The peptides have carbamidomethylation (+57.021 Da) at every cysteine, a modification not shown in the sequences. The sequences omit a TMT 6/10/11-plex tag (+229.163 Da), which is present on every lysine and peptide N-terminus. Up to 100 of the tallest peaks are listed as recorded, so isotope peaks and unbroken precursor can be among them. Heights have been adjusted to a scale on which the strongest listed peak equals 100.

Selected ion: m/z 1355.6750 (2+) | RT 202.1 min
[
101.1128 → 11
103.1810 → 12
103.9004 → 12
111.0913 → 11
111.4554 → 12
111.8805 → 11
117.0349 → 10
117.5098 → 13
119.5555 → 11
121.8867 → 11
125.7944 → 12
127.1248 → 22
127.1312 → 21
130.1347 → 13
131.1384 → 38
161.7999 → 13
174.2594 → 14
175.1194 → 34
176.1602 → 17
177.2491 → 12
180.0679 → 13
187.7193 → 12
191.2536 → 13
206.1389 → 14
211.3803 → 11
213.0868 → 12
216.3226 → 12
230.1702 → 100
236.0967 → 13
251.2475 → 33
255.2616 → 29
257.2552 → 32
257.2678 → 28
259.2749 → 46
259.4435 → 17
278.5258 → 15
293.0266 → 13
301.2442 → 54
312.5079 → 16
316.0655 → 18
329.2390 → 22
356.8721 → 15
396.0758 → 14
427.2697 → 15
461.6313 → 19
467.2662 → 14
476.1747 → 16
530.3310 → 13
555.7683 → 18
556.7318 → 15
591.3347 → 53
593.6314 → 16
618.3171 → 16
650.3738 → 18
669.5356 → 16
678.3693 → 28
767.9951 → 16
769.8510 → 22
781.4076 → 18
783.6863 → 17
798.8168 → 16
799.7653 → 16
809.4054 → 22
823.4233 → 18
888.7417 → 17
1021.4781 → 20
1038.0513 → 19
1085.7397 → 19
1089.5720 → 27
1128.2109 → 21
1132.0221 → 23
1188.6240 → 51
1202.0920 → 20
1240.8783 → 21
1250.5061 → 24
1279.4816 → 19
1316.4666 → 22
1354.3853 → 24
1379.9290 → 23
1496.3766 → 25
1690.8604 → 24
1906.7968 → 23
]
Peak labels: y1 +R = 175.1194 | y4 +LLE = 530.3310 | y9 = 1089.5720 | b1 +V = 329.2390 | b3 +FD = 591.3347 | b4 +S = 678.3693 | b5 +M = 809.4054 | b7 +PD = 1021.4781 | a1 = 301.2442 | a4 = 650.3738 | a5 = 781.4076 | whole tag = 230.1702 | reporter = 127.1248 | reporter = 127.1312 | reporter = 130.1347 | reporter = 131.1384
Best candidate: VFDSMPDICLDVPNAYNLLER, probable
Modified residues: only the fixed ones
Chemical formula: C117[13C]4H189N28[15N]O37S2
Calculated monoisotopic mass: 2709.3345 Da
Precursor mass error: +0.3 ppm
Intensity explained: 30%
Bonds covered: 8 of 20
From protein: Programmed cell death protein 4 (MGAL_10B022127, A0A8B6GZ77)
Species: Mytilus galloprovincialis
Stretches of unproven order: F2-D3, P6-D7, I8-V12, P13-N17, L18-E20

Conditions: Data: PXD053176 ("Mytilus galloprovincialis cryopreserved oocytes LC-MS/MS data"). The biological material was derived from Mytilus galloprovincialis. The protein sample was treated with trypsin for digestion. Acquisition was done on LTQ Orbitrap Elite.